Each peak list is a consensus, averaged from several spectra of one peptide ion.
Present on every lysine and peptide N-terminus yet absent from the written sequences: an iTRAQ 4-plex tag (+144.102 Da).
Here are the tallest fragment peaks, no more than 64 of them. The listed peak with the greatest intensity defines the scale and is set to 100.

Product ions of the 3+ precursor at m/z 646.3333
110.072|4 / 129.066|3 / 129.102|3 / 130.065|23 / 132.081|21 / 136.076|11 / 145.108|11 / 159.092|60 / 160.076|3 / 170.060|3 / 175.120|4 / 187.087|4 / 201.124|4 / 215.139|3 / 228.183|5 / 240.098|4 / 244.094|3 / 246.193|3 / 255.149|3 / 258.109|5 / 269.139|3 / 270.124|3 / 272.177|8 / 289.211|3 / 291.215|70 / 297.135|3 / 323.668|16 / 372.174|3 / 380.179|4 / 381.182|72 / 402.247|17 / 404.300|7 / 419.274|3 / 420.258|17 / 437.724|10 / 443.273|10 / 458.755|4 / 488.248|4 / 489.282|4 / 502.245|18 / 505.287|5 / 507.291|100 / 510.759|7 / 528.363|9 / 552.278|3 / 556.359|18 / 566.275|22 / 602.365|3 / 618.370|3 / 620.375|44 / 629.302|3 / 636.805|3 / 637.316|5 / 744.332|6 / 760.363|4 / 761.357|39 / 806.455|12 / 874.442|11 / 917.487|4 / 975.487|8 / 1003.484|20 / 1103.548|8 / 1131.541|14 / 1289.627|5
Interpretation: RETDDLEQWISEK
Confidence in the match: near certain, 99%
Chemical formula: C78[13C]6H133N21[15N]2O29 | Theoretical neutral mass: 1935.9782 Da | Intensity explained: 75%
Assigned peaks:
- intact tag, 145.108
- immonium W, 159.092
- internal-IS, 201.124
- internal-EQ-H2O, 240.098
- internal-EQ, 258.109
- y1, 291.215
- b4^2, 323.668
- b5-H2O^2, 372.174
- b5^2, 381.182
- y2-H2O, 402.247
- y2, 420.258
- b6^2, 437.724
- y6-H2O^2, 458.755
- y3-H2O, 489.282
- b7^2, 502.245
- y3, 507.291
- b8^2, 566.275
- y4-H2O, 602.365
- y4, 620.375
- b4-NH3, 629.302
- b5-NH3, 744.332
- b5, 761.357
- y5, 806.455
- b6, 874.442
- y6-NH3, 917.487
- a7, 975.487
- b7, 1003.484
- a8, 1103.548
- b8, 1131.541

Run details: The sample derives from Plasmodium falciparum. Dissociation method: HCD.